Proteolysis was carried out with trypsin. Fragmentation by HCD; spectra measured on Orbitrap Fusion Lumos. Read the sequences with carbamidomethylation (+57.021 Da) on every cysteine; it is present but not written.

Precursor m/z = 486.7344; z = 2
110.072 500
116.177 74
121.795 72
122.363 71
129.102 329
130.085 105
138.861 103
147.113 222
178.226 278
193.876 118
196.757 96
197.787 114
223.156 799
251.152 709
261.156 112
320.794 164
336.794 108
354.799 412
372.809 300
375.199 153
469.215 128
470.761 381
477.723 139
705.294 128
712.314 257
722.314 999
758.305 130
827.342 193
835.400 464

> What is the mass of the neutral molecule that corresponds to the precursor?
971.454 Da = 2 × (m/z − 1.00728).

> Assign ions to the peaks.
110.072 (immonium H), 129.102 (y(1)-H2O), 130.085 (y(1)-NH3), 147.113 (y(1)), 223.156 (a(2)), 251.152 (b(2)), 261.156 (y(2)), 375.199 (y(3)), 477.723 (prec-H2O^2+), 705.294 (y(6)-NH3), 712.314 (b(6)), 722.314 (y(6)), 835.400 (y(7))

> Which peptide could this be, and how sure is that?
{"HLSMENNK": 0.99}

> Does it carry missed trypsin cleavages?
None present.